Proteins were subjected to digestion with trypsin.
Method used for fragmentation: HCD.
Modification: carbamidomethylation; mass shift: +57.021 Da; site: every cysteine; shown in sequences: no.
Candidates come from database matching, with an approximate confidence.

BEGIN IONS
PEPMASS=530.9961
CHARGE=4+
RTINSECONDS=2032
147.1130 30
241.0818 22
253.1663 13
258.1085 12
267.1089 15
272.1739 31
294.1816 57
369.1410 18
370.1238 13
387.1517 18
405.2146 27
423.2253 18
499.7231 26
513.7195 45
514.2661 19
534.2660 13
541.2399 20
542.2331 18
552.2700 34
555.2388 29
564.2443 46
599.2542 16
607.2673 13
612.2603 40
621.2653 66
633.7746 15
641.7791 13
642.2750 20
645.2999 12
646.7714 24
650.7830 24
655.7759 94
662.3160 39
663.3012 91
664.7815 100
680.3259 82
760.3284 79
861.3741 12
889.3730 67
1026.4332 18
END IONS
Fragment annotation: 147.11 y1 | 253.17 b2-NH3 | 258.11 internal QE | 267.11 internal EH | 294.18 y2 | 369.14 internal QEE-H2O | 387.15 internal QEE | 405.21 y3-H2O | 423.23 y3 | 513.72 b8²⁺ | 514.27 b4 | 552.27 y4 | 555.24 b9-H2O²⁺ | 564.24 b9²⁺ | 612.26 b10-H2O²⁺ | 621.27 b10²⁺ | 645.30 b5 | 655.78 b11-H2O²⁺ | 662.32 y5-H2O | 663.30 y5-NH3 | 664.78 b11²⁺ | 680.33 y5 | 760.33 b6 | 861.37 a7 | 889.37 b7 | 1026.43 b8
ID: LRDEMDEHTNSIQEEFK, probability 99%
Molecular formula: C88H137N25O34S | Calculated monoisotopic mass: 2119.9480 Da | Precursor error: +3.4 ppm | Share of listed intensity explained: 80% | Bond coverage: 13 of 16 | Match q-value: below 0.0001 | Neutral mass: 2119.955 Da